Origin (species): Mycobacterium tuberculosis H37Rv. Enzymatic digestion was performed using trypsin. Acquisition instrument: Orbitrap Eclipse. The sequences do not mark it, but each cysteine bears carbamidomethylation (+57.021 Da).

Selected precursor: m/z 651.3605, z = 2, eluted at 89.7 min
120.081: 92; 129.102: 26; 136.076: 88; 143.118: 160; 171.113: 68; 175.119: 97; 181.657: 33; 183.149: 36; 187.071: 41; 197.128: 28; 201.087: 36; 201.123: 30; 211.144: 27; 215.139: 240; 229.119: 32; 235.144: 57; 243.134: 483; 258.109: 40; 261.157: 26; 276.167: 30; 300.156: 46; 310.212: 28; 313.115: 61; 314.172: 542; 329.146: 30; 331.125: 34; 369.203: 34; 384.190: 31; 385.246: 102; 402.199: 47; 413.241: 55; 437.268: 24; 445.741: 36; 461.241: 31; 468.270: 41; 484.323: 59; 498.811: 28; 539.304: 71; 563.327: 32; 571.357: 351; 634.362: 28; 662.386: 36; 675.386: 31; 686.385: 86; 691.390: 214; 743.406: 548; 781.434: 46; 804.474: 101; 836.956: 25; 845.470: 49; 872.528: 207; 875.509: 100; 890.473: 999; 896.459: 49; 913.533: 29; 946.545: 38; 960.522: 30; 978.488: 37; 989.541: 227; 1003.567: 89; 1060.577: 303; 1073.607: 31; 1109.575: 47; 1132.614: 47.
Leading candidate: ADSGVPIVMLTAK
Conf.: highly likely
Lower-ranked matches: none in contention
Formula: C57H100N14O18S; Monoisotopic mass: 1300.7061 Da; Mass error: +0.3 ppm; Intensity explained: 7%; Backbone bonds with an ion: 5 of 12; Taxon: Mycobacterium tuberculosis; Precursor neutral mass: 1300.706 Da; Order taken from the database: A1-D2, S3-G4, P6-I7, M9-K13
Peak identities: 872.528 is y8+, 313.115 is b4-H2O+, 187.071 is b2+, 662.386 is y6+, 331.125 is b4+, 563.327 is y5+, 201.123 is y2-NH3+, 129.102 is y1-H2O+